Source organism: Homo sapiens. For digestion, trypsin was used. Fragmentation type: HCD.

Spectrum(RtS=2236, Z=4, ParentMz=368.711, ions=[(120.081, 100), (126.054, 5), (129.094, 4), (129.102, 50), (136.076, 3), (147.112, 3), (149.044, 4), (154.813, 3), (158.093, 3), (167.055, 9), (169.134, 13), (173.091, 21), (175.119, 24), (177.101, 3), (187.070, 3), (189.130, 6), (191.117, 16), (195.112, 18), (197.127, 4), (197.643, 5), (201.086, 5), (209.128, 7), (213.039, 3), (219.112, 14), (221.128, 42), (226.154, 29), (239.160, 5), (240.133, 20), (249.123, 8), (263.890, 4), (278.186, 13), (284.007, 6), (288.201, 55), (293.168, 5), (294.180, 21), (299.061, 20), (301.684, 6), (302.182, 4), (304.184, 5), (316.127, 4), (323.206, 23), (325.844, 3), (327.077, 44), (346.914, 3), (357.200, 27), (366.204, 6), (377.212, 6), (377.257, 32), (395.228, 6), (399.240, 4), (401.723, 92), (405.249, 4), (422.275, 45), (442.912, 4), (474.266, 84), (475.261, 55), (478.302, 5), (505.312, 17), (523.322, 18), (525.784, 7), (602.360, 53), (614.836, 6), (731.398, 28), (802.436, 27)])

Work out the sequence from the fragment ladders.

Since the precursor at m/z 368.711 has charge 4+, its neutral mass is 1470.815 Da.

y-ion ladder, read starting at the C-terminus, from H2O plus a proton (19.018):
y1 175.119: +156.101 = R
y2 288.201: +113.082 = L/I
y 474.266: +186.065 = a gap, perhaps W, or A + D, or E + G
y 602.360: +128.094 = K
y 731.398: +129.038 = E
y 802.436: +71.038 = A
Delta (MH+ - last y): 669.39 = a stretch that the mass alone does not identify

Reading from the N-terminal end, the b series starts at a proton (1.007):
b2 226.154: +225.147 = a gap, perhaps K + P
b3 323.206: +97.052 = P
b4 422.275: +99.069 = V
b5 523.322: +101.047 = T

Given the precursor mass, the b ion at 523.322 and the y ion at 802.436 break bonds that are 147.07 apart: F

That gives [gap 225.147]PVTFAEK[gap 186.065]LR; these steps do not settle the rest. Each L may be isoleucine.

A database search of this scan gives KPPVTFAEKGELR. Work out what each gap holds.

Gap 225.147 -> KP (225.148)
Gap 186.065 -> GE (186.064)
The peptide's calculated mass is 1470.819 Da.

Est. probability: 99%
Annotated peaks: y1 +R at 175.12, y2 +L at 288.20, y3^2 +E at 209.13, y4 +G at 474.27, y5 +K at 602.36, y5^2 at 301.68, y6 +E at 731.40, y6^2 at 366.20, y7 +A at 802.44, y7^2 at 401.72, y8^2 +F at 475.26, y9^2 +T at 525.78, b2 +KP at 226.15, b3 +P at 323.21, b4 +V at 422.28, b5 +T at 523.32, y1-17 at 158.09, y3-18 at 399.24, y5-17^2 at 293.17, y6-18^2 at 357.20, y11-18^2 at 614.84, b4-17 at 405.25, b5-18 at 505.31, internal-PV-28 at 169.13, internal-AE-28 at 173.09, internal-GE at 187.07, internal-FA-28 at 191.12, internal-PP at 195.11, internal-PV at 197.13, internal-AE at 201.09, internal-FA at 219.11, internal-TF-28 at 221.13, internal-TF at 249.12, internal-PPV at 294.18, internal-PPVT at 395.23, F immonium at 120.08